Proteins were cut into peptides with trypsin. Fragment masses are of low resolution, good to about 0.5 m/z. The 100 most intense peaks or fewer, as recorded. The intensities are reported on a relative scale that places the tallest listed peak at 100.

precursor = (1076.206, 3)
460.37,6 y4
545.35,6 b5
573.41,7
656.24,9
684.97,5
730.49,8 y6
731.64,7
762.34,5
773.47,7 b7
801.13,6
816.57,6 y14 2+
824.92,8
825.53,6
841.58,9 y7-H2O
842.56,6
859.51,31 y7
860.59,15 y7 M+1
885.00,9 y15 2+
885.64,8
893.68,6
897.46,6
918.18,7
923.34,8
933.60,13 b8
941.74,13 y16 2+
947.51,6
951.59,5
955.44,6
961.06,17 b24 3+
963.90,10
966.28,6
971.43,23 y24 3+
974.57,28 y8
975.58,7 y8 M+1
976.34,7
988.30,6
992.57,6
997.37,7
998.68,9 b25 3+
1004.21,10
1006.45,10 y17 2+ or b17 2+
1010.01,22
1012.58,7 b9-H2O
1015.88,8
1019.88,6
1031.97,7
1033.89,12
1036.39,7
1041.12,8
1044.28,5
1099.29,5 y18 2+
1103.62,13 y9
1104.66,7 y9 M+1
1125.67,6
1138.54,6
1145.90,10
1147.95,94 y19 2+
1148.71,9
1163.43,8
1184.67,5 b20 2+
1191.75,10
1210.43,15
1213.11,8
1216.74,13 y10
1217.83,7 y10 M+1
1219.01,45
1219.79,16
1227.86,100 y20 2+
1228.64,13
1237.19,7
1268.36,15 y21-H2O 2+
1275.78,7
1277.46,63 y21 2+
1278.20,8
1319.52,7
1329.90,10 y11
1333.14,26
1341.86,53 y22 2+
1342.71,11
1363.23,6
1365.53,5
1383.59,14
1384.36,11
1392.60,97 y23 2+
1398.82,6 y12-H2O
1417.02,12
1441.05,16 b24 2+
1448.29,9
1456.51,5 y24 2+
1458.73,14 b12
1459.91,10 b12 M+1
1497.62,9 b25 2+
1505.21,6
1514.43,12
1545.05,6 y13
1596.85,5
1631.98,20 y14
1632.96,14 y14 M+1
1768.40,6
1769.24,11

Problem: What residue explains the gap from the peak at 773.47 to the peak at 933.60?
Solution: They sit 160.13 apart, and that matches cysteine (C) with carbamidomethylation (residue mass 160.03).

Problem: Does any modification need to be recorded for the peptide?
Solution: Yes. Reportable: carbamidomethylation on C8.

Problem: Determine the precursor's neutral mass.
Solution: By the relation M = (m/z − 1.00728) × 3, M is 3225.596 Da.

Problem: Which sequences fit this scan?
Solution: SIDKTEVC[Carbamidomethyl]PWEIHSQSLLEDENRLISK (confidence 0.99)